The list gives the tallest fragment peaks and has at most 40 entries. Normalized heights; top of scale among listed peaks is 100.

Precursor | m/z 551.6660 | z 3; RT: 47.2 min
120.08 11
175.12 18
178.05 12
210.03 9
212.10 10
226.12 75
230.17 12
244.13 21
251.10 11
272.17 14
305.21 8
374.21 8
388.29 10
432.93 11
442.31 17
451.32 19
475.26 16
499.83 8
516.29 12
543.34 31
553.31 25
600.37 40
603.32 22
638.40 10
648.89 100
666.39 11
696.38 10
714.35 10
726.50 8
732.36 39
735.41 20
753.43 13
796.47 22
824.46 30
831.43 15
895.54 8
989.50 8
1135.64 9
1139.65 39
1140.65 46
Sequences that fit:
  GSVLPNSDK[+304.2071]K[+304.2071], probability 0.99
Error: +0.5 ppm; Protein match: Sterol carrier protein 2 (Scp2, P32020)
Marked peaks: 451.32 (y1+); 442.31 (y2++); 499.83 (y3++); 543.34 (y4++); 600.37 (y5++); 648.89 (y6++); 244.13 (b3+); 226.12 (b3-H2O+); 305.21 (intact tag)

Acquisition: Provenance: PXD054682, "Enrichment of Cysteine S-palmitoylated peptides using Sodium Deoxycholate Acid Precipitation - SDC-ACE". The study covers Acyrthosiphon pisum and Mus musculus. Recorded for this sample: material: tissue membrane protein fraction (pooled TMT mix of six tissues); tmt channels: kidney, heart, brain, liver, brown adipose tissue, white adipose tissue (2 replicates each), tissue mixture; extract: SDC-ACE enriched de-palmitoylated peptides; method: TMTpro labelling, high pH RP fractionation, Orbitrap Exploris 480, HCD; fraction: high pH fraction 04. Cleavage enzyme: trypsin. Fragmentation = HCD.